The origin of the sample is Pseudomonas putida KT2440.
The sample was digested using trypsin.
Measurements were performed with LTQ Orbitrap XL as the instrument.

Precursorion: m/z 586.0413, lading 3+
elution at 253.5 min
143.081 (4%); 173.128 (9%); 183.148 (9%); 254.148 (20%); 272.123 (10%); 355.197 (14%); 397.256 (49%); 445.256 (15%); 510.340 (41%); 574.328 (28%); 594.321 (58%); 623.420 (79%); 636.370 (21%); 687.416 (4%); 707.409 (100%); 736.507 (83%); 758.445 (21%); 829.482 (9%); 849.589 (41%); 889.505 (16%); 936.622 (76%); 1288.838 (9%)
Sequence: IPGVTPAAISLLLIHLK
Confidence in the match: very high, 99%
Runners-up: none in contention
Calculated mass: 1755.1022 Da
Precursor error: -0.1 ppm
Intensity explained: 78%
Bond coverage: 9 of 16
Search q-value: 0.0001
Source protein: tRNA uridine 5-carboxymethylaminomethyl modification enzyme MnmG (mnmG, Q88RW8)
Residues: 603-619
Species: Pseudomonas putida
Observed mass: 1755.102 Da
Fragment matches:
707.409: b8
736.507: y6
623.420: y5
936.622: y8
397.256: y3
510.340: y4
849.589: y7
636.370: b7
254.148: internal PGV
889.505: b10-H2O
355.197: internal PGVT
1288.838: y12
183.148: a2
143.081: internal AA